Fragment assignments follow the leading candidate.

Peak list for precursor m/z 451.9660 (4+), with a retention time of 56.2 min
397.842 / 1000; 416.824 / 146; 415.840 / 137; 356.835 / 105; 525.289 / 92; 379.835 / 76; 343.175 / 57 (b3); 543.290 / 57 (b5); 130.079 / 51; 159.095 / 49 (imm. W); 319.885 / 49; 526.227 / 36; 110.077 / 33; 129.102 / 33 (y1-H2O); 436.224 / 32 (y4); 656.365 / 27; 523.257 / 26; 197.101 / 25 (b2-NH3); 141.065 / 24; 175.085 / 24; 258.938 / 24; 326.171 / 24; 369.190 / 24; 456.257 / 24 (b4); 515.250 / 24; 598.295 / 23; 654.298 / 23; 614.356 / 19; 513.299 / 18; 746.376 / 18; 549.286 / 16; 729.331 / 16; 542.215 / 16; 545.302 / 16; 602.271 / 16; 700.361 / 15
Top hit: RGELSVMADSWHMASK
How sure: good, 90%
Also possible: none
PTMs: none; Neutral mass: 1803.835 Da; Order not fixed by the main ion series: R1-E3, V6-H12, M13-K16

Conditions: Species sampled: Corynebacterium glutamicum ATCC 13032. Experimental condition: strain: ATCC 13032; genotype: wild type; material: cells; medium: glucose minimal medium; time: late exponential phase; treatment: regular iron; dose: 36 µM iron. The proteins were cleaved with trypsin. The instrument in this experiment was TripleTOF 6600.